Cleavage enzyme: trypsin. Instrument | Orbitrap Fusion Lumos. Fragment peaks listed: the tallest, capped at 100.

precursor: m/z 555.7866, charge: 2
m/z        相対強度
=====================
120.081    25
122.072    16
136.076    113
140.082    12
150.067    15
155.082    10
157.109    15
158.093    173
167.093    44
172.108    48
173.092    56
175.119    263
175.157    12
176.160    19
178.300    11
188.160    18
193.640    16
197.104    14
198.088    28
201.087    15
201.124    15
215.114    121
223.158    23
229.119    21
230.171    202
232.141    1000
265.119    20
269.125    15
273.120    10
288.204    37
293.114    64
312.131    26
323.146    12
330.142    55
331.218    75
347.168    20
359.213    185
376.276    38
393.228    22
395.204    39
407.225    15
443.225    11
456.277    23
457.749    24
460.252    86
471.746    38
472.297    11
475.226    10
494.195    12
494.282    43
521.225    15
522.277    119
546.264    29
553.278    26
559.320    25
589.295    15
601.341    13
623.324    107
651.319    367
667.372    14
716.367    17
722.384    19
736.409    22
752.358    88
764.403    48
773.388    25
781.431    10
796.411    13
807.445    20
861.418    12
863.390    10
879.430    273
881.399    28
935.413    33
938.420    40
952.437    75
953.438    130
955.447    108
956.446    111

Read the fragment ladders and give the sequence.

Neutral precursor mass: 1109.559 Da, from m/z 555.7866 at charge 2+.

Series: y; read from: C-terminus; start: water plus a proton (19.018):
y1 175.119: +156.101 = R
y2 232.141: +57.022 = G
y3 347.168: +115.027 = D
y4 460.252: +113.084 = L/I
y5 589.295: +129.043 = E
y6 752.358: +163.063 = Y
Subtract the last y ion from the whole peptide (MH+): 358.21 = E with the terminal +229.16

The b series is read from the N-terminus and starts from a proton (1.007):
b1 359.213: +358.206 = E with the terminal +229.16
b2 522.277: +163.064 = Y
b3 651.319: +129.042 = E
b4 764.403: +113.084 = L/I
b5 879.430: +115.027 = D
Last b ion to whole peptide (MH+, less water): 213.13 = maybe G + R, or N + V; order not shown

The matched peptide is (tmt)-EYEIDGR, calculated mass 1109.556 Da. Caveat: nothing in these steps tells L from I.

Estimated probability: 99%
Peak identities: 136.076 = Y immonium; 157.109 = y1-H2O; 158.093 = y1-NH3; 175.119 = y1; 201.124 = int. ID-CO; 215.114 = y2-NH3; 229.119 = int. ID; 230.171 = whole tag; 232.141 = y2; 265.119 = int. YE-CO; 293.114 = int. YE; 330.142 = y3-NH3; 331.218 = a1; 347.168 = y3; 359.213 = b1; 443.225 = y4-NH3; 460.252 = y4; 494.282 = a2; 521.225 = int. YEID; 522.277 = b2; 589.295 = y5; 623.324 = a3; 651.319 = b3; 736.409 = a4; 752.358 = y6; 764.403 = b4; 861.418 = b5-H2O; 879.430 = b5